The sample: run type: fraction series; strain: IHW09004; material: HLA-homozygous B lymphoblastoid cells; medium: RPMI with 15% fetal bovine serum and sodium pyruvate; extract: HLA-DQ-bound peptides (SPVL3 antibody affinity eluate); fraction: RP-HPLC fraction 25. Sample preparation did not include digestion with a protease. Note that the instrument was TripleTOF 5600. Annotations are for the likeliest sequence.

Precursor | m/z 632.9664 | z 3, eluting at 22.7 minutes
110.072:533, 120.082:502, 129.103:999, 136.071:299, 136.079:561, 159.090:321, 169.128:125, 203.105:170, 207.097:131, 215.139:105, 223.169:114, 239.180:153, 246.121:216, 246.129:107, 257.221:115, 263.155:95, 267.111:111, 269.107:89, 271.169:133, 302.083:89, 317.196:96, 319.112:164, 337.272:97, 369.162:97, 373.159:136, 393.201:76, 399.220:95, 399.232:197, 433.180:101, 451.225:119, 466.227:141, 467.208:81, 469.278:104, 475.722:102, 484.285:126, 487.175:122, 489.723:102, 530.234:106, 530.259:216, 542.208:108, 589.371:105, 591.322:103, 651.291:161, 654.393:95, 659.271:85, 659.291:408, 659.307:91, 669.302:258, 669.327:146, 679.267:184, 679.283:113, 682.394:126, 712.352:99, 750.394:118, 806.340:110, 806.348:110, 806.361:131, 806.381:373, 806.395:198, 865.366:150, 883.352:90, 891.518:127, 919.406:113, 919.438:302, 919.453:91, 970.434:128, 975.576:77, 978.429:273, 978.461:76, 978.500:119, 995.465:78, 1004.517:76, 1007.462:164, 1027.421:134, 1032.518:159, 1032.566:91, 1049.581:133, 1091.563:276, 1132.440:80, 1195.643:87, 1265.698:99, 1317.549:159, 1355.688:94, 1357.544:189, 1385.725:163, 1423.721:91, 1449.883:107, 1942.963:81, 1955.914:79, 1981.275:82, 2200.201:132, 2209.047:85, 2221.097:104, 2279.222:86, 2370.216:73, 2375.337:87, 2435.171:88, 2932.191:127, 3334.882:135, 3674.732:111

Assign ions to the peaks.
399.220 y3 +SRH
530.259 y4 +M
659.291 y5 +E
806.361 y6 +F
919.438 y7 +L
1032.518 y8 +L
1355.688 y10 +HW
542.208 b4
679.283 b5 +H
865.366 b6 +W
433.180 b6++
978.429 b7 +L
489.723 b7++
1091.563 b8 +L
451.225 y7-H2O++
669.327 y10-H2O++
246.121 a2
651.291 a5
110.072 immonium H
120.082 immonium F
159.090 immonium W

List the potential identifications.
SWMHHWLLFEMSRH - very strong, 99%